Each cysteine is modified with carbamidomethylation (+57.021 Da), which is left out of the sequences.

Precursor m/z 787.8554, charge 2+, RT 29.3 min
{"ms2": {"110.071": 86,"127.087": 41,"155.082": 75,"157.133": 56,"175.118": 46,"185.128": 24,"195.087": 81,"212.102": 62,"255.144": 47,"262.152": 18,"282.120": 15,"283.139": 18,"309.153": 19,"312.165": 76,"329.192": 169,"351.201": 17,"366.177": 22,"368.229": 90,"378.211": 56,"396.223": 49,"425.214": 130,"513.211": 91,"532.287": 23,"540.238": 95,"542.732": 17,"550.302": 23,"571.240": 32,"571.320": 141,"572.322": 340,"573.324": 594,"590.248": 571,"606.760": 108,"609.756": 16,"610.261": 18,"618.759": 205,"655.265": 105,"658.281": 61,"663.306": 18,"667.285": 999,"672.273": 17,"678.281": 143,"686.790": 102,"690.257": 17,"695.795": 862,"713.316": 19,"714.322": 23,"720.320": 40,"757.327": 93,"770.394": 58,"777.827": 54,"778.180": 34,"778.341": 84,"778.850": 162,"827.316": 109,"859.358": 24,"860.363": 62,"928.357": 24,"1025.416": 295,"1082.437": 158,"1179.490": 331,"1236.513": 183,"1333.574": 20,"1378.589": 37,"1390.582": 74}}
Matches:
#1 ALGPGPGPTGDDDYSR, high, 99%
Molecular formula: C66H99N19O26
Monoisotopic mass: 1573.7009 Da
Share of listed intensity explained: 68%
Protein's organism: Homo sapiens
Order not shown by the fragments: A1-L2, G10-D11
Fragment annotation: int. GP-CO (127.09); int. GP (155.08); a(2) (157.13); y(1) (175.12); b(2) (185.13); int. GPG (212.10); y(2) (262.15); int. GPGP (309.15); a(5) (368.23); b(5)-H2O (378.21); b(5) (396.22); y(3) (425.21); y(9)^2+ (513.21); b(7)-H2O (532.29); y(4) (540.24); b(7) (550.30); y(11)^2+ (590.25); y(12)-H2O^2+ (609.76); y(12)-H2O^2+ iso1 (610.26); y(12)^2+ (618.76); y(5) (655.27); y(13)-H2O^2+ (658.28); y(13)^2+ (667.29); y(14)-H2O^2+ (686.79); y(14)^2+ (695.80); parent-H2O^2+ (778.85); y(7) (827.32); y(8) (928.36); y(9) (1025.42); y(10) (1082.44); y(11) (1179.49); y(12) (1236.51); y(13) (1333.57); y(14) (1390.58)

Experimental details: Origin (species): Homo sapiens. Fragmentation used: HCD.